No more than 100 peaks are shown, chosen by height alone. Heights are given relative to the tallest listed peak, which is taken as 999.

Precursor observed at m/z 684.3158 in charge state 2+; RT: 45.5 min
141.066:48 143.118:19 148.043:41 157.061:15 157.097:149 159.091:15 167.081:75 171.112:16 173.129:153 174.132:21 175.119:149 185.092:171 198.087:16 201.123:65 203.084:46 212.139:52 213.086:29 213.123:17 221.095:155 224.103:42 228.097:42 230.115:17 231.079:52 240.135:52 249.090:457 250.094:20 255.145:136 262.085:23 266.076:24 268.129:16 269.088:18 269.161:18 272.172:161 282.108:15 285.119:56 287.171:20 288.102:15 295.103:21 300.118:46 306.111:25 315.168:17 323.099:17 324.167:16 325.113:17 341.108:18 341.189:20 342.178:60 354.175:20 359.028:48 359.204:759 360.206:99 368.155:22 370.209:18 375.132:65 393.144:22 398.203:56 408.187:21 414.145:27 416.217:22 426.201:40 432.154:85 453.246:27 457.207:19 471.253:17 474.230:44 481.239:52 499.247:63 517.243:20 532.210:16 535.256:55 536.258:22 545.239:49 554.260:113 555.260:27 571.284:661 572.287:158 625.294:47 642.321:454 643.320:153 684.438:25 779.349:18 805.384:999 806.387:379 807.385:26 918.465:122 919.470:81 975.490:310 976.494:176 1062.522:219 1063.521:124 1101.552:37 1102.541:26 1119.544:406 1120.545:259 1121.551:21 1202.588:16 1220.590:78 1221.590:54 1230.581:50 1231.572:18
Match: M(+15.99)TGSGIYAPDSPR
Assignment confidence: very high
Also possible: none
Modified residues: oxidation on M1
Share of listed intensity explained: 81%
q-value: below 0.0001
From protein: Pantetheinase (VNN1, F6Z129)
Protein's organism: Equus caballus
Order not shown by the fragments: none
Labelled peaks:
| m/z | ion |
|---|---|
| 143.12 | internal GI-CO |
| 171.11 | internal GI |
| 175.12 | y1 |
| 185.09 | b2-CH4SO |
| 213.09 | internal PD |
| 221.10 | a2 |
| 231.08 | b2-H2O |
| 249.09 | b2 |
| 250.09 | b2 iso1 |
| 255.15 | y2-NH3 |
| 272.17 | y2 |
| 282.11 | internal PDS-H2O |
| 288.10 | b3-H2O |
| 300.12 | internal PDS |
| 306.11 | b3 |
| 315.17 | internal GSGI |
| 342.18 | y3-NH3 |
| 359.20 | y3 |
| 360.21 | y3 iso1 |
| 375.13 | b4-H2O |
| 393.14 | b4 |
| 432.15 | b5-H2O |
| 457.21 | y4-NH3 |
| 474.23 | y4 |
| 499.25 | b6-CH4SO |
| 545.24 | b6-H2O |
| 554.26 | y5-NH3 |
| 555.26 | y5-NH3 iso1 |
| 571.28 | y5 |
| 572.29 | y5 iso1 |
| 625.29 | y6-NH3 |
| 642.32 | y6 |
| 643.32 | y6 iso1 |
| 805.38 | y7 |
| 806.39 | y7 iso1 |
| 807.39 | y7 iso2 |
| 918.47 | y8 |
| 919.47 | y8 iso1 |
| 975.49 | y9 |
| 976.49 | y9 iso1 |
| 1062.52 | y10 |
| 1063.52 | y10 iso1 |
| 1119.54 | y11 |
| 1120.55 | y11 iso1 |
| 1121.55 | y11 iso2 |
| 1202.59 | y12-H2O |
| 1220.59 | y12 |
| 1221.59 | y12 iso1 |

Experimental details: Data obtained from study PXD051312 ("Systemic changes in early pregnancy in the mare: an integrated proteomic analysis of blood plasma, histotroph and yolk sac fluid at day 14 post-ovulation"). Taxonomy: Equus caballus. enzyme=trypsin. MS/MS fragmentation: HCD.